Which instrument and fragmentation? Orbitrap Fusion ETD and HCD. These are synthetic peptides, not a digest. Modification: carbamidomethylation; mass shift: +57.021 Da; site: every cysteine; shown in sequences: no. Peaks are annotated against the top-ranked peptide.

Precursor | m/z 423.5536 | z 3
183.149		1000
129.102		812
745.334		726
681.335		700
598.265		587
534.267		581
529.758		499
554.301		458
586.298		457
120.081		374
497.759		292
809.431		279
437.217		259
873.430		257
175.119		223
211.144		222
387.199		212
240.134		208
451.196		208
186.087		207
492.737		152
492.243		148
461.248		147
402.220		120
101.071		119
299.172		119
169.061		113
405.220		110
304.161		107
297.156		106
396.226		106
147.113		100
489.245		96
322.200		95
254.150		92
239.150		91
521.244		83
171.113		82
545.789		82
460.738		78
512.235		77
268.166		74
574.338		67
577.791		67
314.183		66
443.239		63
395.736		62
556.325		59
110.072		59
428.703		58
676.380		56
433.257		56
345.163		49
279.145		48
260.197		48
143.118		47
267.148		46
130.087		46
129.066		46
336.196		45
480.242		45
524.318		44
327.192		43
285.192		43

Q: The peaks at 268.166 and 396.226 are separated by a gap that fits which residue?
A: The two peaks differ by 128.060; this matches glutamine (Q), residue mass 128.059.

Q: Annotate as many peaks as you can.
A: 175.12 [y1], 304.16 [y2], 451.20 [y3], 598.27 [y4], 745.33 [y5], 873.43 [y6], 437.22 [y6^2], 529.76 [y8^2], 586.30 [y9^2], 211.14 [b2], 268.17 [b3], 396.23 [b4], 524.32 [b5], 336.20 [b6^2], 387.20 [y3-64], 534.27 [y4-64], 681.34 [y5-64], 809.43 [y6-64], 405.22 [y6-64^2], 428.70 [y6-17^2], 492.24 [y7-18^2], 492.74 [y7-17^2], 497.76 [y8-64^2], 521.24 [y8-17^2], 554.30 [y9-64^2], 577.79 [y9-17^2], 254.15 [b5-17^2], 327.19 [b6-18^2], 183.15 [a2], 402.22 [prec-64^3], 143.12 [LG-28 internal], 171.11 [LG internal], 186.09 [GQ internal], 299.17 [LGQ internal], 314.18 [GQK internal], 461.25 [GQKF internal], 101.07 [imm. Q], 120.08 [imm. F]

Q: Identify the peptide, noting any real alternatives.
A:
1) PLGQKFFM[Oxidation]ER [very high]

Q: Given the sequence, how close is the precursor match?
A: theoretical_mz=423.5534; error=+0.5 ppm.

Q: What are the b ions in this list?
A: b2, b3, b4, b5 and b6.